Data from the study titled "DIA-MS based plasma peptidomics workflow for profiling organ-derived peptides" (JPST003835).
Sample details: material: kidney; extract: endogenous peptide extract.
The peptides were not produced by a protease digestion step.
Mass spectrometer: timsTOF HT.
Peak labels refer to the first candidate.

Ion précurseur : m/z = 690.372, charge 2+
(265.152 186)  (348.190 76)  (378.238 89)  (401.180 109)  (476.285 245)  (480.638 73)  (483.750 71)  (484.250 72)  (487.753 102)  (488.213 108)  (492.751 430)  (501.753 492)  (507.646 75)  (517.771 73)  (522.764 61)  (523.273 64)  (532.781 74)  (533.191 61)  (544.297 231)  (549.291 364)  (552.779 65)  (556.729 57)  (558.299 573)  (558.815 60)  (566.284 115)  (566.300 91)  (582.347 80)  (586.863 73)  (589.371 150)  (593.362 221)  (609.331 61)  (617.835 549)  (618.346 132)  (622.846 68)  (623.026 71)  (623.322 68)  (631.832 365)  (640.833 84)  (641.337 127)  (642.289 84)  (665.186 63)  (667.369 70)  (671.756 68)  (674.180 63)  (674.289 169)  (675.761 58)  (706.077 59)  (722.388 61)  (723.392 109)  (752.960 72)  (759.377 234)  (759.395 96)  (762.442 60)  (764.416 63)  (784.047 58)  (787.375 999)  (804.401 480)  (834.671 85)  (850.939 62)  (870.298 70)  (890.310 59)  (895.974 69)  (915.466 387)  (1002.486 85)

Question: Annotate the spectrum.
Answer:
y(2) 265.152
y(3) 378.238
y(5) 593.362
b(3) 401.180
b(4) 488.213
b(5) 674.289
b(6) 787.375
b(7) 915.466
b(8) 1002.486
b(8)++ 501.753
b(9)++ 558.299
b(10)++ 631.832
b(8)-H2O++ 492.751
b(9)-H2O++ 549.291
b(10)-NH3++ 623.322
a(6) 759.377
internal-SLF 348.190
internal-KSLF 476.285

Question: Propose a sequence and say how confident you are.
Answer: REDSWLKSLFV
Match probability: 99%
Not ruled out: none

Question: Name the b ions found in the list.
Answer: b3, b4, b5, b6, b7, b8, b9 and b10.

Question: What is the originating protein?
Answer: Protein NipSnap homolog 2 (Nipsnap2, O55126), residues 36 to 46.

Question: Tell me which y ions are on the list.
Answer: y2, y3 and y5.

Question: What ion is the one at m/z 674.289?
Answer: m/z 674.289 = b(5); the first 5 residues (REDSW), charge 1+.